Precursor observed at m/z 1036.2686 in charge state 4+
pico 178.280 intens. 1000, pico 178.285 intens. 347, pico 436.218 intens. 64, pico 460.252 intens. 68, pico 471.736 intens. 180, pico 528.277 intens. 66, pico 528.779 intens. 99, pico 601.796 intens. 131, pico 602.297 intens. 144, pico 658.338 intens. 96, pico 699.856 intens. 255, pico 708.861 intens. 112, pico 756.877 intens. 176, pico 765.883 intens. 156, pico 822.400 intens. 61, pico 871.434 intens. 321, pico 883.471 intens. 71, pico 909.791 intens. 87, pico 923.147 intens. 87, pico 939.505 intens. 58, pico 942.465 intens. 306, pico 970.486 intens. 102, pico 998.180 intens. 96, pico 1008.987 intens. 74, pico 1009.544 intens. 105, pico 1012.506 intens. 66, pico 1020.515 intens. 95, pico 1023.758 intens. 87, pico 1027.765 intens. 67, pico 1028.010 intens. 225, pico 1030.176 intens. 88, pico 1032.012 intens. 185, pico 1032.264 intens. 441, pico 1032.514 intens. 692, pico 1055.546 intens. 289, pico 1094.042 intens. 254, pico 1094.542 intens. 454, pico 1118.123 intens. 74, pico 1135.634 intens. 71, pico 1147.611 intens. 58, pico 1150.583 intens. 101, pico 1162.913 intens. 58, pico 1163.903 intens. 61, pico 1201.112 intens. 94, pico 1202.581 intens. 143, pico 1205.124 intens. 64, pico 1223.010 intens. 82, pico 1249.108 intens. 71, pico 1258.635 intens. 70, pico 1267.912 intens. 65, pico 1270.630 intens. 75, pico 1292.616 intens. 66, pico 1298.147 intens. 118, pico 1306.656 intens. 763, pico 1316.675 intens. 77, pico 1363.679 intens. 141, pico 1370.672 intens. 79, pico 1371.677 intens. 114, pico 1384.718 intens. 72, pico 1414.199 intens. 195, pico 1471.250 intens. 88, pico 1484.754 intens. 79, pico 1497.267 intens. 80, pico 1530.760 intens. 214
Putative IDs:
#1 RAVNEETAALM(+15.99)LTNPNTLGLFEEQITEMAEIVHQAGGK	fairly confident
Calculated mass: 4141.0460 Da | Intensity explained: 63% | Cleavages seen: 14 of 37 | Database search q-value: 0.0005 | From protein: Probable glycine dehydrogenase (decarboxylating) subunit 2 (gcvPB, P54377) | Species: Bacillus subtilis | Stretches of unproven order: R1-A8, P15-N16, G19-L20, F21-I25, T26-M28, A29-H33, Q34-K38
Fragment ions: 436.218 = b8^2, 460.252 = y5, 471.736 = b9^2, 528.277 = b10^2, 601.796 = b11^2, 602.297 = b11^2 M+1, 658.338 = b12^2, 699.856 = b13-H2O^2, 708.861 = b13^2, 756.877 = b14-H2O^2, 765.883 = b14^2, 871.434 = b8, 942.465 = b9, 1008.987 = y18^2, 1009.544 = y10, 1032.012 = p-NH3^4, 1032.264 = p-NH3^4 M+1, 1032.514 = p-NH3^4 M+2, 1055.546 = b10, 1094.042 = y20^2, 1094.542 = y20^2 M+1, 1150.583 = y21^2, 1201.112 = y22^2, 1202.581 = b11, 1298.147 = y24-NH3^2, 1306.656 = y24^2, 1363.679 = y25^2, 1370.672 = y13, 1371.677 = y13 M+1, 1414.199 = y26^2, 1530.760 = b14

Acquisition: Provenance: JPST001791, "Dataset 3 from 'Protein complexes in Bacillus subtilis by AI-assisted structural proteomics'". Sample from Bacillus subtilis subsp. subtilis str. 168. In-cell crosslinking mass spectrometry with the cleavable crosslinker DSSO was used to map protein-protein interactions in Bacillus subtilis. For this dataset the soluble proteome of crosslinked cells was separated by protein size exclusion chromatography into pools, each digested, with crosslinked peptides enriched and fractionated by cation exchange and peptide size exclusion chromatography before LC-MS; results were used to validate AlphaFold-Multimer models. Recorded for this sample: strain: 168; material: cells, soluble proteome; treatment: in-cell crosslinking with DSSO; extract: crosslinked peptides enriched by cation exchange and size exclusion chromatography. Cleavage enzyme: trypsin. Acquisition was done on Orbitrap Fusion Lumos.